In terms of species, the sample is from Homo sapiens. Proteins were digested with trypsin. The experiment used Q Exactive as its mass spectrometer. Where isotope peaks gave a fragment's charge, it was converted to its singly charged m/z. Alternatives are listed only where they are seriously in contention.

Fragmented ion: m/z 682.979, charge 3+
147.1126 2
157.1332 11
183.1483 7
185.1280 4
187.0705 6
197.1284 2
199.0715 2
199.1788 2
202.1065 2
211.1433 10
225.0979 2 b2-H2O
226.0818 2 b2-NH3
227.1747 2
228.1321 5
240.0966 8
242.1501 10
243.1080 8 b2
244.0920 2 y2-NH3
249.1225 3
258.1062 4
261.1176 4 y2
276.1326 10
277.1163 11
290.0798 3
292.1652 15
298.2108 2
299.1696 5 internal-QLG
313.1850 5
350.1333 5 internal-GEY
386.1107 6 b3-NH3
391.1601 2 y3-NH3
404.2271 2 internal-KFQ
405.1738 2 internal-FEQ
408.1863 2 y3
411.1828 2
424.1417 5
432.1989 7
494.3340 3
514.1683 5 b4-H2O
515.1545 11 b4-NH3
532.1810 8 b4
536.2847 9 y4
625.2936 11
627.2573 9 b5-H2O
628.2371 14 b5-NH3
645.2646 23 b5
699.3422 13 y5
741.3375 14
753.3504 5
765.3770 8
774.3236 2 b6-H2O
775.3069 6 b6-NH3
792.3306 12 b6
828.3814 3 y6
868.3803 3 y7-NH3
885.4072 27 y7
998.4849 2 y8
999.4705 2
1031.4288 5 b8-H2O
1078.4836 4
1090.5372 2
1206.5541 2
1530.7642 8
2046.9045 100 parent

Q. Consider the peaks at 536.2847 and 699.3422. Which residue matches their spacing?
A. The separation is 163.0575, consistent with tyrosine (Y) at residue mass 163.0633.

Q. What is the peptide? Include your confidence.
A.
  QNC[+57.0215]ELFEQLGEYKFQN (0.99)

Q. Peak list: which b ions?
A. b2, b4, b5 and b6.

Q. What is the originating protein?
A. Albumin (ALB, P02768), residues 414 to 429.

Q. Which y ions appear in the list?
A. y2, y3, y4, y5, y6, y7 and y8.